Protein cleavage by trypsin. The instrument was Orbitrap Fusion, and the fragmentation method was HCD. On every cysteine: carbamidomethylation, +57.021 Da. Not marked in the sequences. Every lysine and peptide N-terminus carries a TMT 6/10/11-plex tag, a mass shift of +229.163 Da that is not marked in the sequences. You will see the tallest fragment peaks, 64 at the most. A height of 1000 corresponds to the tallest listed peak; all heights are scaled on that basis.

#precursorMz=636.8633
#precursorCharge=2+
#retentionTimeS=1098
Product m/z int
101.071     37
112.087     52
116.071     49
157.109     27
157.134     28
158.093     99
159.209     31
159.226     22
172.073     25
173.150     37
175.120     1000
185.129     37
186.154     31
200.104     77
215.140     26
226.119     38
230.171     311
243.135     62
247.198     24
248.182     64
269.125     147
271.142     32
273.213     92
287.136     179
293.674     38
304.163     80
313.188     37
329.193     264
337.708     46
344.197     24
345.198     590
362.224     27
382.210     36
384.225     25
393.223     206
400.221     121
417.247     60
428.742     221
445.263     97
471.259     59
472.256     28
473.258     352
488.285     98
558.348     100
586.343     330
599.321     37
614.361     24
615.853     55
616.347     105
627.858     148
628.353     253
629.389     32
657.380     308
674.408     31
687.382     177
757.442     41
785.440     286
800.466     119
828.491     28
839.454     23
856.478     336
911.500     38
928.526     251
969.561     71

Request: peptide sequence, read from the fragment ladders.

The precursor, m/z 636.8633 with charge state 2+, has neutral mass 1271.712 Da.

y series, reading in from the C-terminus, initial value water plus a proton (19.018):
y1 175.120: +156.102 = R
y2 304.163: +129.043 = E
y3 417.247: +113.084 = L/I
y4 488.285: +71.038 = A
y5 616.347: +128.062 = Q
y6 687.382: +71.035 = A
y7 800.466: +113.084 = L/I
y8 928.526: +128.060 = Q
The whole peptide (MH+) lies 344.19 above the last y ion, matching D with the terminal +229.16

Take a proton (1.007) as the start and read the b series from the N-terminus:
b1 345.198: +344.191 = D with the terminal +229.16
b2 473.258: +128.060 = Q
b3 586.343: +113.085 = L/I
b4 657.380: +71.037 = A
b5 785.440: +128.060 = Q
b6 856.478: +71.038 = A
b7 969.561: +113.083 = L/I
How far from the last b ion to MH+ minus water? 285.15 = a gap that fits E + R, or V + W (order open)

We match the spectrum to DQLAQALER, calculated mass 1271.704 Da. Caveat: nothing in these steps tells L from I.

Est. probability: 90%
What each peak is: y(1) at 175.120, y(2) at 304.163, y(3) at 417.247, y(4) at 488.285, y(5) at 616.347, y(6) at 687.382, y(6)++ at 344.197, y(7) at 800.466, y(8) at 928.526, b(1) at 345.198, b(2) at 473.258, b(3) at 586.343, b(4) at 657.380, b(5) at 785.440, b(6) at 856.478, b(7) at 969.561, y(1)-H2O at 157.109, y(1)-NH3 at 158.093, y(2)-NH3 at 287.136, y(3)-NH3 at 400.221, y(4)-NH3 at 471.259, y(5)-NH3 at 599.321, y(8)-NH3 at 911.500, b(6)-NH3 at 839.454, a(2) at 445.263, a(3) at 558.348, a(4) at 629.389, a(5) at 757.442, parent-H2O++ at 627.858, parent-NH3++ at 628.353, int(LA-CO) at 157.134, int(LA) at 185.129, int(AQ) at 200.104, int(LE-CO) at 215.140, int(LE) at 243.135, int(AQA) at 271.142, int(QLA) at 313.188, int(LAQA) at 384.225, Imm-Q at 101.071, Imm-R-NH3 at 112.087, intact tag at 230.171